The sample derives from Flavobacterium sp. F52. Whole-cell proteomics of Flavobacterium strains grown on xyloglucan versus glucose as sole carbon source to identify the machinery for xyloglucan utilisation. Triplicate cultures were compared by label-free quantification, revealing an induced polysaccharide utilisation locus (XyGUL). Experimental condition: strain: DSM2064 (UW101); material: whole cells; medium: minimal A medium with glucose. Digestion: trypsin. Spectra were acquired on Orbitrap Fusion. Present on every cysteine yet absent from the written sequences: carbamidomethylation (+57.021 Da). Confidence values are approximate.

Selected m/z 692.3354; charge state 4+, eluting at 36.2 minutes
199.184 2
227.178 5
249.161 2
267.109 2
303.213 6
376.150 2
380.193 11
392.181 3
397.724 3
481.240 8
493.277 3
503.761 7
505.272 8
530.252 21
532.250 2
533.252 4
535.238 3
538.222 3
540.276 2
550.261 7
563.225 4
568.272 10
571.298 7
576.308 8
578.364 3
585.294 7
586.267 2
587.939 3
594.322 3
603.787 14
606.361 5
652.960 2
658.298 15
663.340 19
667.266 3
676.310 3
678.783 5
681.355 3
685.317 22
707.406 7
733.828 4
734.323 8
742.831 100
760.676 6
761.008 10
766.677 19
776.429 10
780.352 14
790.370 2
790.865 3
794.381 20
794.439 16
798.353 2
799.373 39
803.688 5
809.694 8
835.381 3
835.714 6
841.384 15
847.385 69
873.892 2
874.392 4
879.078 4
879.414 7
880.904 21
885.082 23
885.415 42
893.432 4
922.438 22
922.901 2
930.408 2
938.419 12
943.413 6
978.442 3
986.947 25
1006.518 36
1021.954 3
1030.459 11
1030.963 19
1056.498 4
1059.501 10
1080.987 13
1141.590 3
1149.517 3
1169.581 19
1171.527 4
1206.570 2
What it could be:
* LILEHTSPDYIDYFHQMSASDRK [confident, 99%]
Calculated monoisotopic mass: 2765.3119 Da | Error: +0.2 ppm | Matched intensity: 81% | Bond coverage: 20 of 22 | Observed mass: 2765.312 Da | Order not fixed by the main ion series: S20-D21, R22-K23
Assigned peaks: y2 = 303.213; y4 = 505.272; y5 = 576.308; y6 = 663.340; y7 = 794.381; y8 = 922.438; y9 = 1059.501; y9++ = 530.252; y10 = 1206.570; y10++ = 603.787; y11++ = 685.317; y12++ = 742.831; y13++ = 799.373; y13+++ = 533.252; y14++ = 880.904; y15++ = 938.419; y16++ = 986.947; y16+++ = 658.298; y17++ = 1030.459; y18++ = 1080.987; y19++ = 1149.517; y19+++ = 766.677; y20+++ = 809.694; y21+++ = 847.385; y22+++ = 885.082; b5 = 606.361; b6 = 707.406; b7 = 794.439; b7++ = 397.724; b9 = 1006.518; b9++ = 503.761; b10 = 1169.581; b10++ = 585.294; y11-H2O++ = 676.310; y12-H2O++ = 733.828; y12-NH3++ = 734.323; y13-H2O++ = 790.370; y13-NH3++ = 790.865; y17-NH3++ = 1021.954; b7-H2O = 776.429; a5 = 578.364; a10 = 1141.590; int(EH) = 267.109; int(PDY) = 376.150; int(LEH) = 380.193; int(DYI) = 392.181; int(LEHT) = 481.240; int(ILEH) = 493.277; int(DYFH) = 563.225; y22+++ 13C = 885.415; y17++ 13C = 1030.963